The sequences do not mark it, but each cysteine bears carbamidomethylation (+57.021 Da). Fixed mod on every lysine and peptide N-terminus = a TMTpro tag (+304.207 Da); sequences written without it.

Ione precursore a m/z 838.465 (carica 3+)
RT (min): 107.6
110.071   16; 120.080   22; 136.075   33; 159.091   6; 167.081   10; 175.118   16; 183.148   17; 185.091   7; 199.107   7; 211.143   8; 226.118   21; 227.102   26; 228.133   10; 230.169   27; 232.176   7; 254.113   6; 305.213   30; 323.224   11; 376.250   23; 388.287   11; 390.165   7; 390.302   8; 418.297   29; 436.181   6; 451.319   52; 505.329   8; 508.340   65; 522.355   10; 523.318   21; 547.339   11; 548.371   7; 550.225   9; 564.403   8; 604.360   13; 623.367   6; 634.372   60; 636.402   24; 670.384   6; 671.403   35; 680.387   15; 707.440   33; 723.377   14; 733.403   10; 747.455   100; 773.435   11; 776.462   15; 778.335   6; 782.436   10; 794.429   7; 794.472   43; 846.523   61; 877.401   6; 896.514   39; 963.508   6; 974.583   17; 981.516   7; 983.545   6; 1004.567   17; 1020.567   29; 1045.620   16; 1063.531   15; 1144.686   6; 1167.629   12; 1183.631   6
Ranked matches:
1) LSELVQAVSDPSSPQYGK: 99%
Theoretical neutral mass: 2512.3670 Da
Matched intensity: 53%
Cleavages seen: 14 of 17
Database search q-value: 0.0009
Protein match: Tripeptidyl-peptidase 1 (Tpp1, O89023)
Location: 61-78
Observed mass: 2512.373 Da
Residues the ladder does not order: S9-D10, P11-S12, P14-Q15
Annotation:
451.319: y1 +K
508.340: y2 +G
671.403: y3 +Y
896.514: y5 +PQ
983.545: y6 +S
1167.629: y8 +PS
418.297: b1 +L
505.329: b2 +S
634.372: b3 +E
747.455: b4 +L
846.523: b5 +V
974.583: b6 +Q
1045.620: b7 +A
1144.686: b8 +V
782.436: y4-NH3
390.302: a1
167.081: int. PS-H2O
185.091: int. PS
226.118: int. PQ
228.133: int. VQ
136.075: Y immonium
305.213: whole tag

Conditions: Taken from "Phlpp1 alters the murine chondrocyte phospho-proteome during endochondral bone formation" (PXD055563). Sample from Mus musculus. Cleavage enzyme: trypsin. The mass spectrometer was Orbitrap Fusion Lumos.